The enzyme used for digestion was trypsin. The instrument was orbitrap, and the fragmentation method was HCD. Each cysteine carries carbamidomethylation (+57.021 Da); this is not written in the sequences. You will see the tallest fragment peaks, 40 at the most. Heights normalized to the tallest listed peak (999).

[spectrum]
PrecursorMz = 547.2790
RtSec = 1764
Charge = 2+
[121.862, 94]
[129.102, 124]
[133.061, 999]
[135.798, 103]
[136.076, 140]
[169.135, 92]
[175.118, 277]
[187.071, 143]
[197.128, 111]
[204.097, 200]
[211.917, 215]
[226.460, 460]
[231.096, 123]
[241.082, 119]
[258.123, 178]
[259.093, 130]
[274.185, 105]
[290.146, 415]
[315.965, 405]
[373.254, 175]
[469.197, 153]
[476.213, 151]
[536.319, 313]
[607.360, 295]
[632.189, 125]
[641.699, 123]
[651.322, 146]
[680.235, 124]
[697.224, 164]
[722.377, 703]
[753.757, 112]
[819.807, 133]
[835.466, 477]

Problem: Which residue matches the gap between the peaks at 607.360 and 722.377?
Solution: The observed gap, 115.017, agrees with the residue mass of aspartate (D), 115.027.

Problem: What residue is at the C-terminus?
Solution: The residue is arginine (R).

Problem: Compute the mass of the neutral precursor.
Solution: 1092.543 Da, where the mass equals 2 times (m/z − 1.00728).

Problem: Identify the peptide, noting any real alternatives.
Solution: {"EELDAYVVR": "very strong"}

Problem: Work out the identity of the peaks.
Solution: 136.08 is immonium Y, 175.12 is y1+, 231.10 is a2+, 241.08 is b2-H2O+, 259.09 is b2+, 274.19 is y2+, 373.25 is y3+, 469.20 is b4-H2O+, 536.32 is y4+, 607.36 is y5+, 722.38 is y6+, 835.47 is y7+

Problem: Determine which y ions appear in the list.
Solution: y1, y2, y3, y4, y5, y6 and y7.

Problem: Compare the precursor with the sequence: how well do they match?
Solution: The calculated value is m/z 547.2798, and the resulting error is -1.5 ppm.

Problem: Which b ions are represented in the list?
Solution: b2.